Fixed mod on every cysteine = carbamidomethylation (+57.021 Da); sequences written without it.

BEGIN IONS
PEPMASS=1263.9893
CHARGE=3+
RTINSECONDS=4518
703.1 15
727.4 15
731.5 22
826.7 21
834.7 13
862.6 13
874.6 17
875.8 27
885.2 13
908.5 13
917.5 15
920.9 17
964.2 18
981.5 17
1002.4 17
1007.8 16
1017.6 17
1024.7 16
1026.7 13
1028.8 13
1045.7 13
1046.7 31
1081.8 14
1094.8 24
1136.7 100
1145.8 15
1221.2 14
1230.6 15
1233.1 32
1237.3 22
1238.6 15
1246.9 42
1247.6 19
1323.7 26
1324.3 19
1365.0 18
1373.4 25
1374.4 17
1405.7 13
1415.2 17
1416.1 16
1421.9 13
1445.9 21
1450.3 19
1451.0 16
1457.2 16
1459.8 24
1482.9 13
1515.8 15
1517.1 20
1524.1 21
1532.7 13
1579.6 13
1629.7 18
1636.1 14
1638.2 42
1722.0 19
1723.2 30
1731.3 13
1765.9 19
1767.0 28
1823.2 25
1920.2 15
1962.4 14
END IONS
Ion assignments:
| m/z | ion |
|---|---|
| 1045.7 | y10 |
| 1515.8 | y14 |
| 875.8 | b17²⁺ |
| 981.5 | b19²⁺ +LV |
| 1081.8 | b21²⁺ +AE |
| 1323.7 | b25²⁺ |
| 1373.4 | b26²⁺ +V |
| 1524.1 | b29²⁺ +TAE |
| 1638.2 | b31²⁺ +EV |
| 1765.9 | b34²⁺ +NAA |
| 727.4 | y7-NH3 |
| 1405.7 | b14-NH3 |
| 1450.3 | b28-H2O²⁺ |
Suggested sequence: [Formyl]-LNGGAMRVPTPNVSLVDLVAELNQEVTAEEVNAALK
Certainty: very low

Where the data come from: Sample source (organism): Bacillus subtilis subsp. subtilis str. 168. The digest was prepared with trypsin. The data were collected using CID fragmentation. The fragment scans are low resolution (about ±0.5 m/z).